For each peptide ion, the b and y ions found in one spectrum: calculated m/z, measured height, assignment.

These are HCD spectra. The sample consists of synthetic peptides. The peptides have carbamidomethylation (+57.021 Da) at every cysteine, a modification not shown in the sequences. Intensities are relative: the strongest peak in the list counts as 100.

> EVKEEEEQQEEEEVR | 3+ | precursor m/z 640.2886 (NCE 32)
175.119:40.99 y1 / 229.118:7.00 b2 / 274.187:54.00 y2 / 403.230:36.01 y3 / 486.256:8.00 b4 / 532.273:56.01 y4 / 565.254:3.00 b9^2 / 615.298:10.00 b5
629.775:4.00 b10^2 / 661.315:93.99 y5 / 744.341:9.00 b6 / 790.358:100.00 y6 / 845.874:9.00 y13^2 / 873.384:14.00 b7 / 918.416:48.00 y7 / 1001.442:7.00 b8
1046.475:7.00 y8

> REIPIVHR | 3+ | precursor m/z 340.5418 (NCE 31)
156.593:4.00 y2^2 / 175.119:34.01 y1 / 206.127:2.00 y3^2 / 286.151:34.01 b2 / 311.195:1.00 y5^2 / 312.178:25.00 y2 / 399.235:100.00 b3 / 411.246:52.00 y3
496.288:2.00 b4 / 524.330:13.00 y4 / 609.372:8.00 b5 / 621.383:5.00 y5

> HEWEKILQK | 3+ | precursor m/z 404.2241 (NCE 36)
147.113:30.00 y1 / 267.109:100.00 b2 / 275.171:17.00 y2 / 388.255:32.01 y3 / 412.208:11.00 b6^2 / 453.188:36.01 b3 / 501.340:14.00 y4 / 582.231:42.99 b4
710.326:14.00 b5 / 823.410:2.00 b6

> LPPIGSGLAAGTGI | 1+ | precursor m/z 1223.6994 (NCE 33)
189.123:3.00 y2 / 211.144:42.99 b2 / 308.197:93.99 b3 / 347.193:3.00 y4 / 418.230:9.00 y5 / 421.281:12.00 b4 / 478.302:10.00 b5 / 489.267:7.00 y6
565.334:7.00 b6 / 602.351:2.00 y7 / 622.356:75.98 b7 / 659.372:2.00 y8 / 735.440:47.00 b8 / 746.404:7.00 y9 / 803.426:12.00 y10 / 806.477:45.00 b9
877.514:30.00 b10 / 916.510:3.00 y11 / 934.536:12.00 b11 / 1013.563:18.99 y12 / 1035.583:7.00 b12 / 1092.605:22.00 b13 / 1110.615:100.00 y13

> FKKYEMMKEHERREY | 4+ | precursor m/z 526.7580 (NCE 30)
182.081:26.00 y1 / 276.171:11.00 b2 / 312.167:7.00 y4^2 / 348.689:2.00 b5^2 / 382.860:2.00 y8^3 / 414.210:3.00 b6^2 / 426.540:5.00 y9^3 / 445.217:10.00 y6^2
470.220:16.00 y10^3 / 479.730:2.00 b7^2 / 509.739:14.00 y7^2 / 513.234:3.00 y11^3 / 567.589:14.00 y12^3 / 573.786:30.00 y8^2 / 598.636:2.00 b13^3 / 610.287:100.00 y13^3
623.326:3.00 y4 / 639.306:31.01 y9^2 / 652.985:37.01 y14^3 / 676.828:6.00 b10^2 / 696.372:4.00 b5 / 704.827:21.00 y10^2 / 741.349:3.00 b11^2 / 769.348:13.00 y11^2
850.880:20.00 y12^2 / 914.927:3.00 y13^2

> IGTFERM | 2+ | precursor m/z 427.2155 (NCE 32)
150.058:3.00 y1 / 171.113:11.00 b2 / 306.159:9.00 y2 / 435.202:17.00 y3 / 582.270:23.00 y4 / 683.318:28.00 y5 / 740.340:100.00 y6

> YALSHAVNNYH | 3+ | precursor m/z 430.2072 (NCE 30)
156.077:100.00 y1 / 235.108:27.00 b2 / 286.645:5.00 b5^2 / 319.140:21.00 y2 / 427.699:79.00 y7^2 / 433.183:4.00 y3 / 471.215:56.01 y8^2 / 527.757:38.99 y9^2
547.226:22.00 y4 / 563.275:66.02 y10^2 / 646.294:30.00 y5 / 717.331:41.99 y6 / 854.390:6.00 y7 / 941.422:8.00 y8 / 970.474:11.00 b9

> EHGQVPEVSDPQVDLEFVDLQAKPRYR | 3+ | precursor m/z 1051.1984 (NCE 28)
175.119:1.39 y1 / 267.109:23.61 b2 / 324.130:6.95 b3 / 452.189:22.22 b4 / 516.309:9.72 y8^2 / 551.257:51.37 b5 / 591.336:2.78 y4 / 817.954:8.33 y13^2
876.421:2.78 b8 / 1031.611:9.72 y8 / 1037.558:83.35 y17^2 / 1078.480:4.17 b10 / 1095.071:1.39 y18^2 / 1138.587:8.33 y19^2 / 1188.121:5.55 y20^2 / 1252.643:1.39 y21^2
1301.169:100.00 y22^2 / 1350.703:9.72 y23^2 / 1414.733:1.39 y24^2 / 1443.243:12.50 y25^2 / 1634.901:2.78 y13

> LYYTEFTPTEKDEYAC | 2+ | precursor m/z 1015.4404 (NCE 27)
179.048:64.99 y1 / 250.086:50.00 y2 / 277.155:45.00 b2 / 413.149:8.00 y3 / 440.218:14.00 b3 / 541.266:7.00 b4 / 670.308:11.00 b5 / 785.313:9.00 y6
817.377:12.00 b6 / 918.424:8.00 b7 / 1015.477:70.02 b8 / 1112.456:100.00 y9 / 1213.504:39.99 y10 / 1360.573:32.01 y11 / 1489.615:11.00 y12 / 1590.663:9.00 y13
1617.732:10.00 b13 / 1753.726:8.00 y14 / 1780.795:8.00 b14

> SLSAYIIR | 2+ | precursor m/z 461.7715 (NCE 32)
175.119:9.00 y1 / 201.123:21.00 b2 / 282.679:1.00 y4^2 / 288.155:3.00 b3 / 288.203:4.00 y2 / 401.287:9.00 y3 / 564.350:23.00 y4 / 635.388:17.00 y5
722.420:100.00 y6

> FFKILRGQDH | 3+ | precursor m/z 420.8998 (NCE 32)
156.077:100.00 y1 / 271.104:9.00 y2 / 295.144:3.00 b2 / 363.188:5.00 y6^2 / 419.730:23.00 y7^2 / 456.184:7.00 y4 / 483.778:39.99 y8^2 / 557.312:21.00 y9^2
612.285:5.00 y5 / 725.369:23.00 y6 / 838.453:23.00 y7